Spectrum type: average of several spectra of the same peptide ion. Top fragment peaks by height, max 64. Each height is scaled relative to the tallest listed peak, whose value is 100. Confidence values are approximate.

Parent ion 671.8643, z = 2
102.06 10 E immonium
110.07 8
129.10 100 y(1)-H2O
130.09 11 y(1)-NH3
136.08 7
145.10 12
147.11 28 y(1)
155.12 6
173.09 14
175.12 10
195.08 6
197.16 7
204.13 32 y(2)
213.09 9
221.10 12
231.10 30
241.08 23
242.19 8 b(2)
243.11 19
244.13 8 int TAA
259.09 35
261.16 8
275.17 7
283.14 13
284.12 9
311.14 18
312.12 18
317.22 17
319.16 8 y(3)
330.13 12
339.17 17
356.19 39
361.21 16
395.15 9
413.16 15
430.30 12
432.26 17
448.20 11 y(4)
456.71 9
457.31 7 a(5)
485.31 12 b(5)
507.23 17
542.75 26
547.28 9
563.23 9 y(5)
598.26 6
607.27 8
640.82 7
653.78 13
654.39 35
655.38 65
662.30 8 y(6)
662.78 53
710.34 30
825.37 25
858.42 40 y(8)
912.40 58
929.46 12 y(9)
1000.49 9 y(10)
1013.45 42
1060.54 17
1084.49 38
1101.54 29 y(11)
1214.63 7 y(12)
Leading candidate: KITAAPVVDEN(+0.98)GK (99%)
Mods: deamidation on N11; Monoisotopic mass: 1341.7140 Da; Share of listed intensity explained: 28%; Cleavages seen: 11 of 12; Protein match: Arabinose 5-phosphate isomerase GutQ (gutQ, P17115); Residues: 293-305; Protein's organism: Escherichia coli; Residues whose order the peaks leave open: P6-V7

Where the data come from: The sample under study is from Escherichia coli. The method of fragmentation was HCD.